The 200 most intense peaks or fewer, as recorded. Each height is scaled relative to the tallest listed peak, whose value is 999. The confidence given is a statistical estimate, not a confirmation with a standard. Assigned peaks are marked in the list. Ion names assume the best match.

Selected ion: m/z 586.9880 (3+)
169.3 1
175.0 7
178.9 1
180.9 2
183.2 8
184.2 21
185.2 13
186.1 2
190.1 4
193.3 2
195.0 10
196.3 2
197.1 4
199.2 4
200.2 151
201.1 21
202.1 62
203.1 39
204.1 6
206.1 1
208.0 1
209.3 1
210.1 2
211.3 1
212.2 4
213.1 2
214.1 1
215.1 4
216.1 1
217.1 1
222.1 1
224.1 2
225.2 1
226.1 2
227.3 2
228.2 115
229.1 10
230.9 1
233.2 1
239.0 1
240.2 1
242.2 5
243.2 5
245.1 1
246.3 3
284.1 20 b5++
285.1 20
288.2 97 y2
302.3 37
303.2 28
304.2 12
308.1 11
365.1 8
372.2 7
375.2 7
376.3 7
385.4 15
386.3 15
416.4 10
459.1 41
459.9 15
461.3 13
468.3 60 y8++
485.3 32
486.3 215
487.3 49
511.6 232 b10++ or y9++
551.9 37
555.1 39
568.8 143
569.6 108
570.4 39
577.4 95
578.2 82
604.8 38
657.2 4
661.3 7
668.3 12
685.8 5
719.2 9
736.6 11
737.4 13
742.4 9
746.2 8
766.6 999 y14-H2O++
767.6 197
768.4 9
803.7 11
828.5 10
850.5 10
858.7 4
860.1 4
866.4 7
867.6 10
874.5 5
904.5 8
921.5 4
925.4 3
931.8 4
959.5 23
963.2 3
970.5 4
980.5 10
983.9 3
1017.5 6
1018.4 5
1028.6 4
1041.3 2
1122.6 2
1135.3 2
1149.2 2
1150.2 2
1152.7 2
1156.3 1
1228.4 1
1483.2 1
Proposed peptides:
- HAVSD(cam)AVSVVYKGTLR (outside chance)
- (cam)-HAVSDAVSVVYKGTLR (outside chance)
- H(cam)AVSDAVSVVYKGTLR (outside chance)
Precursor neutral mass: 1757.942 Da

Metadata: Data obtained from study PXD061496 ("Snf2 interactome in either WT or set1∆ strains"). Sample origin: Saccharomyces cerevisiae. Sample conditions: material: Snf2-GFP affinity purification; extract: GFP nanobody pull-down, in-gel trypsin digest. The digestion used trypsin. Data were collected on Orbitrap Fusion. The fragment scans are low resolution (about ±0.5 m/z).